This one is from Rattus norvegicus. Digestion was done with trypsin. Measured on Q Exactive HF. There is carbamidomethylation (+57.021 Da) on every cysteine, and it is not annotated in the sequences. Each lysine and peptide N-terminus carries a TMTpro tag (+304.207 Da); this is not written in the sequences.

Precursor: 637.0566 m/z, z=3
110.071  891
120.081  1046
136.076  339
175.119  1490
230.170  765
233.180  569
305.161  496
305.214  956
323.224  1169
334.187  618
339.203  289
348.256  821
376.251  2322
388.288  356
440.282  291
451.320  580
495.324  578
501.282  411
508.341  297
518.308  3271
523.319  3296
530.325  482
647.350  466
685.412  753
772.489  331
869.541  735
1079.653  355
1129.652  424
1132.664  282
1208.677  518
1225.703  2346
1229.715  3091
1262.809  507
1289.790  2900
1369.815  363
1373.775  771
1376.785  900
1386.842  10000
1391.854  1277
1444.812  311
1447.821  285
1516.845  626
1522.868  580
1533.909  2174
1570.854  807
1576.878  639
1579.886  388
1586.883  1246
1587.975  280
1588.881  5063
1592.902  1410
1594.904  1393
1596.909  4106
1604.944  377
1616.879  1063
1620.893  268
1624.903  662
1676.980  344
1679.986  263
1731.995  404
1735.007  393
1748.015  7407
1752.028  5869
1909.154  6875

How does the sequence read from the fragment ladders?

A neutral mass of 1908.148 Da follows from the precursor at m/z 637.0566 with charge 3+.

Beginning at water plus a proton (19.018), read the y ions from the C-terminus:
y1 175.119: +156.101 = R
y? 518.308: +343.189 = a gap, left open
y? 647.350: +129.042 = E
y? 1079.653: +432.303 = K(+304.21)
y? 1289.790: +210.137 = a mass that would fit L/I + P
y? 1386.842: +97.052 = P
y? 1533.909: +147.067 = F
Last y ion to MH+: 375.25 = A with the terminal +304.21

With a proton (1.007) as the starting point, the b ladder from the N-terminus reads:
b1 376.251: +375.244 = A with the terminal +304.21
b2 523.319: +147.068 = F
b? 1262.809: +739.490 = a gap, left open
b? 1391.854: +129.045 = E
b? 1587.975: +196.121 = a mass that would fit P + V
Beyond the last b ion, up to the whole peptide (MH+, less water): 303.17 = a mass that would fit F + R

Joining the ladders at b 1587.975 and y 175.119: 147.07 = F

That gives AFP(210.137 Da)KE(196.121 Da)FR; these steps do not settle the rest.

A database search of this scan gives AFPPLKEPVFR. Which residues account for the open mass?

- PL: calculated 210.137, observed 210.137
- PV: calculated 196.121, observed 196.121
Calculated mass 1908.148 Da; observed 1908.148 Da.

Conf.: very strong, 99%
Labelled peaks:
120.081  Imm-F
175.119  y1
305.161  y2-NH3
305.214  intact tag
348.256  a1
376.251  b1
495.324  a2
501.282  y4-NH3
518.308  y4
523.319  b2
647.350  y5
685.412  y9-NH3++
772.489  internal PLKE
869.541  internal PPLKE
1079.653  y6
1262.809  b6
1289.790  y8
1369.815  y9-NH3
1386.842  y9
1391.854  b7
1533.909  y10
1587.975  b9
1909.154  parent